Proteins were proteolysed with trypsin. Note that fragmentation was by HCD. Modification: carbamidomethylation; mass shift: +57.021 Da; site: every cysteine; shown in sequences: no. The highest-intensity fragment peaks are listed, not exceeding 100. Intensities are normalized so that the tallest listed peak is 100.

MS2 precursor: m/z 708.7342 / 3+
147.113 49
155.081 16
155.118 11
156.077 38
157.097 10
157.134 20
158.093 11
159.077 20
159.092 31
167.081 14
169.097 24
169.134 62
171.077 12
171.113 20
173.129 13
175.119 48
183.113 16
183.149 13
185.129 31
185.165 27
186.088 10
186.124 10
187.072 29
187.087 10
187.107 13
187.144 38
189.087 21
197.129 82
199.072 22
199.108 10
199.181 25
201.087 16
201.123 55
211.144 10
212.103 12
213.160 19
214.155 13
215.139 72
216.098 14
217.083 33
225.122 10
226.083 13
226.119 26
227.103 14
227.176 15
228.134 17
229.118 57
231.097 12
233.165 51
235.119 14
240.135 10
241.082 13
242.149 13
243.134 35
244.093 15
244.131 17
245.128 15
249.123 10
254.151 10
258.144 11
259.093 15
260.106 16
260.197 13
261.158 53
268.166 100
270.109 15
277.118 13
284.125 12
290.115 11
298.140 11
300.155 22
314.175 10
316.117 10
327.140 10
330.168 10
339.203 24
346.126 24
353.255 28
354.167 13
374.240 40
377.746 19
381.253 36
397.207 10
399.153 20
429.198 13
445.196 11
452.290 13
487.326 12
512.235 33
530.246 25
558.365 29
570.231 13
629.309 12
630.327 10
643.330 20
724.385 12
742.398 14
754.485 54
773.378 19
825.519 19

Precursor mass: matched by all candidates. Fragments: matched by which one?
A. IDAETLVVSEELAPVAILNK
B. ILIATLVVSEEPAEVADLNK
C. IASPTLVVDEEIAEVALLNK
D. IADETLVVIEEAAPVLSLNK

Best fit: A

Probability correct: 99%
Interpreted peaks: internal APV at 268.166 | b2 at 229.118 | a2 at 201.123 | y7 at 754.485 | y2 at 261.158 | y1 at 147.113 | y3 at 374.240 | internal LAPV at 381.253 | b5-18 at 512.235 | y5 at 558.365 | b5 at 530.246 | internal APVA at 339.203 | internal SEE at 346.126 | b3 at 300.155 | b6 at 643.330 | y8 at 825.519 | y7^2 at 377.746 | y2-17 at 244.131 | b7 at 742.398 | b4 at 429.198 | y4 at 487.326 | b7-18 at 724.385 | internal VSEE at 445.196 | internal DAE at 316.117